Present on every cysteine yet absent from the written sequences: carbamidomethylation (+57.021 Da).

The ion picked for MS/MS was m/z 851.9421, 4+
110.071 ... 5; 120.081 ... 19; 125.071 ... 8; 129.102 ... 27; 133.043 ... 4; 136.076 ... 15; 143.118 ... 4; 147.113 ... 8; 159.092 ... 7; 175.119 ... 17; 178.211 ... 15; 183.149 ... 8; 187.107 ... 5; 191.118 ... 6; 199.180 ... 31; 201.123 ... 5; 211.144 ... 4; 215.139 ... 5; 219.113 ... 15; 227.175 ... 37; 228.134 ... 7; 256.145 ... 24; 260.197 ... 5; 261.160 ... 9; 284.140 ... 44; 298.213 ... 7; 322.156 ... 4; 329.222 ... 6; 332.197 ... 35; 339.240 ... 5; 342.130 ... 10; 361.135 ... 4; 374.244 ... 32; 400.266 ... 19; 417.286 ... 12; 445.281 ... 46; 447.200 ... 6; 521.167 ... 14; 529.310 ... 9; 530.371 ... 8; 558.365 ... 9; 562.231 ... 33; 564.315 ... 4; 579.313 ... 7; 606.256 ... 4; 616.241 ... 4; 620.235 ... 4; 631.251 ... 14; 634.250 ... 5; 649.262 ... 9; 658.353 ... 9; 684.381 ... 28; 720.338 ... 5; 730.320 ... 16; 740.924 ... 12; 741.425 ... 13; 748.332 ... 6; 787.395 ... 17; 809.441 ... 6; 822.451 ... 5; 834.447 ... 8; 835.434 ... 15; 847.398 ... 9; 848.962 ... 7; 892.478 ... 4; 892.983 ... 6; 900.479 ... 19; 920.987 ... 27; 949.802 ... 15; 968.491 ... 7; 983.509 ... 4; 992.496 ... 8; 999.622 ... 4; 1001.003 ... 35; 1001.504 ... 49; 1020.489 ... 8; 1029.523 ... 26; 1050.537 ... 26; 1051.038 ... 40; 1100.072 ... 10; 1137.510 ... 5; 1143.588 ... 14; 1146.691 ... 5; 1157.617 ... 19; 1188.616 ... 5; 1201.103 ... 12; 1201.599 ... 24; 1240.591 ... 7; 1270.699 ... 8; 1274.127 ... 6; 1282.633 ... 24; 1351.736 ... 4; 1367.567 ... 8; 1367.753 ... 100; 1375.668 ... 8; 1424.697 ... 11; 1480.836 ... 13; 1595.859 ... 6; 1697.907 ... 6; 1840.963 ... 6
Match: ILFAIPWYDSVVCGSTDIPIKEIEEEPKR 99%
Precursor mass error: +0.6 ppm | Matched intensity: 79% | Bond coverage: 26 of 28 | Precursor neutral mass: 3403.739 Da | Residues the ladder does not order: P27-K28
What each peak is:
1367.75 y11
1001.50 y17++ iso1
445.28 b4
284.14 int(PW)
1051.04 y18++ iso1
227.18 b2
1001.00 y17++
332.20 int(LFA)
562.23 int(PWYD)
374.24 b3
199.18 a2
684.38 y11++
920.99 y16++
1029.52 y8
1050.54 y18++
256.15 int(PW-CO)
1201.60 y21++ iso1
1282.63 y22++
400.27 y3
900.48 y7
1157.62 y9
120.08 F immonium
787.40 y6
175.12 y1
136.08 Y immonium
219.11 int(FA)
949.80 y24+++
1143.59 y20++
1480.84 y12
741.43 y12++ iso1
1201.10 y21++
417.29 a4
740.92 y12++
1100.07 y19++
658.35 y5
558.37 b5
649.26 int(PWYDS)
261.16 int(LF)
529.31 y4
1270.70 y10
183.15 int(IP-CO)
530.37 a5
992.50 y17-NH3++
1375.67 y23++
579.31 y9++
159.09 W immonium
848.96 y14++
748.33 int(PWYDSV)
1840.96 y16
892.98 y15++ iso1
1274.13 y22-NH3++
447.20 int(PWY)
191.12 int(FA-CO)
1595.86 y13
1188.62 b21++
339.24 int(PIK)
187.11 int(SV)
361.14 int(GSTD)
133.04 C(cam) immonium
892.48 y15++
211.14 int(IP)

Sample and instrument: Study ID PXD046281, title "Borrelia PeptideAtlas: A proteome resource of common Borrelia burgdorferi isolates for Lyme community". The biological material was derived from Borreliella burgdorferi. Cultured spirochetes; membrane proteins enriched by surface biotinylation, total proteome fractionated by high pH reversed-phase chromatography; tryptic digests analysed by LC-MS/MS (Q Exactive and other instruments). Sample details: run type: fraction series; strain: B31-5A4; extract: total proteome, high pH reversed-phase fractionation; fraction: fraction 7.